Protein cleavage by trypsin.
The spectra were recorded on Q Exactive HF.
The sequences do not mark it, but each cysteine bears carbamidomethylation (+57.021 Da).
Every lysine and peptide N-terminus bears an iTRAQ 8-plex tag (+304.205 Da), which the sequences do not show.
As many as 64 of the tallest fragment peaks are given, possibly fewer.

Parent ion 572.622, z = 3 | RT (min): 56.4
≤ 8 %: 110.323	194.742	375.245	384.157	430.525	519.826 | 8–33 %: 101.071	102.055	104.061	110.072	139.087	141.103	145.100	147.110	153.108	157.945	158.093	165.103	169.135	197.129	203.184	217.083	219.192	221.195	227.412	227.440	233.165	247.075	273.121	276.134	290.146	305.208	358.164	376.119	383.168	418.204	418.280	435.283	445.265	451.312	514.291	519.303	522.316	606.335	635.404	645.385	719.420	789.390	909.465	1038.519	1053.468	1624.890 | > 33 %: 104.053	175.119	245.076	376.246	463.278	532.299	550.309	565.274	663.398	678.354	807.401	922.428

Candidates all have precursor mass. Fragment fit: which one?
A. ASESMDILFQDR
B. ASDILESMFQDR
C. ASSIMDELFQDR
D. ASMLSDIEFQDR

C, ASSIMDELFQDR. Matched b and y ions per candidate: 8 for A, 6 for B, 13 for C and 9 for D.

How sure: 99%
Annotation:
- 101.071: imm Q
- 102.055: imm E
- 104.053: imm M
- 158.093: y1-NH3
- 175.119: y1
- 217.083: internal-DE-CO
- 245.076: internal-DE
- 247.075: internal-MD
- 273.121: y2-NH3
- 276.134: internal-FQ
- 290.146: y2
- 358.164: internal-DEL
- 376.119: internal-MDE
- 376.246: b1
- 418.204: y3
- 435.283: a2
- 463.278: b2
- 522.316: a3
- 532.299: b3-H2O
- 550.309: b3
- 565.274: y4
- 635.404: a4
- 645.385: b4-H2O
- 663.398: b4
- 678.354: y5
- 789.390: y6-H2O
- 807.401: y6
- 909.465: b6
- 922.428: y7
- 1053.468: y8